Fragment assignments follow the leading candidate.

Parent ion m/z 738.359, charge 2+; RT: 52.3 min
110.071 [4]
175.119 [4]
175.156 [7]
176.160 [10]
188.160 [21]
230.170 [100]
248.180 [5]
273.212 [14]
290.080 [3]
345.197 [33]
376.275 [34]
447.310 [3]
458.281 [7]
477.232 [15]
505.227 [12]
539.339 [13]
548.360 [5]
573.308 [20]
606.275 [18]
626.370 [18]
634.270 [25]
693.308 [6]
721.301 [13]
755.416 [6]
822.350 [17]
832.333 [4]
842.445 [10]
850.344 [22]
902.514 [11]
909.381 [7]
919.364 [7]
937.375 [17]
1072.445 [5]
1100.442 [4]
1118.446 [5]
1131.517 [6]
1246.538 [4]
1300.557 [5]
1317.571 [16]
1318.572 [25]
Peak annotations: tag ion = 230.170; internal C[Carbamidomethyl]E = 290.080; b1 = 345.197; y1 = 376.275; a2 = 477.232; b2 = 505.227; y2 = 539.339; a3 = 606.275; y3 = 626.370; b3 = 634.270; a4 = 693.308; b4 = 721.301; y4 = 755.416; a5 = 822.350; b5-H2O = 832.333; y5 = 842.445; b5 = 850.344; a6 = 909.381; b6-H2O = 919.364; b6 = 937.375; a7 = 1072.445; b7 = 1100.442; y7 = 1131.517
Best candidate: [TMT6plex]-DC[Carbamidomethyl]ESESYK[TMT6plex]
ID confidence: 0.99
PTMs: a TMT 6/10/11-plex tag on the N-terminus, carbamidomethylation on C2 and a TMT 6/10/11-plex tag on K8
Formula: C56[13C]8H100N12[15N]2O23S
Order not shown by the fragments: none

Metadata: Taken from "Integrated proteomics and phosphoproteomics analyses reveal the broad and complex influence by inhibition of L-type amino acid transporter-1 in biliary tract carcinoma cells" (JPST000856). The biological source of the sample is Homo sapiens. Sample conditions: strain: KKU-100; material: biliary tract cancer cells; extract: whole proteome. Protease for the digest: trypsin. Instrument: Q Exactive.